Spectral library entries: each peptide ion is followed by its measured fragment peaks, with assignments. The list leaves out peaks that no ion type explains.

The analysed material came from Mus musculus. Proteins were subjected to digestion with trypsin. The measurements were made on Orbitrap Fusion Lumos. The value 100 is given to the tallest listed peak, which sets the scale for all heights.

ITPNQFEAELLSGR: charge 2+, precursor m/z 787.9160
BEGIN PEAKS
mz 101.071 intens 12 <immonium Q>
mz 120.081 intens 30 <immonium F>
mz 175.119 intens 19 <y1>
mz 184.110 intens 16 <int(PN-CO)>
mz 187.145 intens 26 <a2>
mz 212.105 intens 91 <int(PN)>
mz 215.115 intens 14 <y2-NH3>
mz 243.108 intens 12 <int(NQ)>
mz 319.173 intens 22 <y3>
mz 340.163 intens 41 <int(PNQ)>
mz 432.262 intens 21 <y4>
mz 545.343 intens 39 <y5>
mz 674.392 intens 33 <y6>
mz 745.423 intens 90 <y7>
mz 856.458 intens 17 <y8-H2O>
mz 874.471 intens 92 <y8>
mz 1021.539 intens 100 <y9>
mz 1132.567 intens 25 <y10-NH3>
mz 1149.603 intens 42 <y10>
mz 1246.594 intens 16 <y11-NH3>
mz 1263.636 intens 28 <y11>
mz 1360.704 intens 39 <y12>
END PEAKS
Posterior probability: 99%

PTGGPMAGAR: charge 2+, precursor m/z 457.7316
BEGIN PEAKS
mz 104.052 intens 5 <immonium M>
mz 112.087 intens 4 <immonium R-NH3>
mz 155.083 intens 7 <int(GP)>
mz 171.114 intens 54 <a2>
mz 175.119 intens 28 <y1>
mz 181.098 intens 9 <b2-H2O>
mz 199.108 intens 8 <b2>
mz 212.103 intens 10 <int(GGP)>
mz 238.120 intens 7 <b3-H2O>
mz 286.155 intens 5 <y3-NH3>
mz 300.138 intens 8 <int(PMA)>
mz 303.179 intens 9 <y3>
mz 357.190 intens 5 <y4-NH3>
mz 374.218 intens 18 <y4>
mz 505.257 intens 15 <y5>
mz 602.311 intens 21 <y6>
mz 659.334 intens 17 <y7>
mz 699.331 intens 7 <y8-NH3>
mz 716.351 intens 84 <y8>
mz 799.397 intens 6 <y9-H2O>
mz 817.401 intens 100 <y9>
END PEAKS
Posterior probability: 99%